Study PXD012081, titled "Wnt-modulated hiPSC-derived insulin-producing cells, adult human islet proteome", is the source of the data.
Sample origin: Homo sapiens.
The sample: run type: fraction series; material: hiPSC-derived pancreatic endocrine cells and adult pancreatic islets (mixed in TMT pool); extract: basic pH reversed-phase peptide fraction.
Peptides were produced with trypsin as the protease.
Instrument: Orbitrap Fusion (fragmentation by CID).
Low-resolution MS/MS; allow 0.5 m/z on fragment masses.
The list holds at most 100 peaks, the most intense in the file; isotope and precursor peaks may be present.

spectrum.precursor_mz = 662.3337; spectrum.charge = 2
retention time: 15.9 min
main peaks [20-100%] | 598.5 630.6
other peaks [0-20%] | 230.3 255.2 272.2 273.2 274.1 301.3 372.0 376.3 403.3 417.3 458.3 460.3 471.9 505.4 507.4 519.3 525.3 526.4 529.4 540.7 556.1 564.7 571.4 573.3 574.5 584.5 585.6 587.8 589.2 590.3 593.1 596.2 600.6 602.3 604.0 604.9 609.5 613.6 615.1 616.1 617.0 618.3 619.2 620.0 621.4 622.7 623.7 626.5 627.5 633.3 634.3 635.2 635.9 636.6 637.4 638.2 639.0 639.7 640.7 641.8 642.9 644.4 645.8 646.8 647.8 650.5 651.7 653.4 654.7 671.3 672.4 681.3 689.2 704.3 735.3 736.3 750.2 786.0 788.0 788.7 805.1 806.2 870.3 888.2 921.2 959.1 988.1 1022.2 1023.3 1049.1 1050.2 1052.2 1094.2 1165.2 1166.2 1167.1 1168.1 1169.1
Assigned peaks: 589.2 [y5], 735.3 [b5], 653.4 [precursor-H2O^2+], 590.3 [y5 M+1], 736.3 [b5 M+1]
Sequence: [TMT6plex]-AAM[Oxidation]TDAM[Oxidation]VPR (tentative, 60%) / anything else (tentative, 40%)
Neutral mass: 1322.653 Da